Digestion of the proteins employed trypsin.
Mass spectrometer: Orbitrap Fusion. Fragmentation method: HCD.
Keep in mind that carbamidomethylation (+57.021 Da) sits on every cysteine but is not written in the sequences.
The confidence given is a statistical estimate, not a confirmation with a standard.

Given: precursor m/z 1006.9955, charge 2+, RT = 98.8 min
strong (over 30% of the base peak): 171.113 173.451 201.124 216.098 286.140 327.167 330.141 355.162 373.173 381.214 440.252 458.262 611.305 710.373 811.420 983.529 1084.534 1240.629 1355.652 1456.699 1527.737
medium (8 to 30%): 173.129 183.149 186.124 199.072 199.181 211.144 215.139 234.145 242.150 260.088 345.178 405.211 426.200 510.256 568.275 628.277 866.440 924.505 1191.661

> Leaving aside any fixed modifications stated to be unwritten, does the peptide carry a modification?
Yes, this peptide carries deamidation on N8.

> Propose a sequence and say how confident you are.
- LGDSIATN[+0.9840]GVCLTVTEFSK	confident, 99%

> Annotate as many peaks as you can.
ion	m/z
b2	171.11
int SI-CO	173.13
int SI	201.12
int LT	215.14
y2	234.15
int GDS	260.09
b3	286.14
a4	345.18
b4-H2O	355.16
b4	373.17
y3	381.21
y4	510.26
y5	611.31
y6	710.37
y7	811.42
y8	924.51
y9	1084.53
y11	1240.63
y12	1355.65
y13	1456.70
y14	1527.74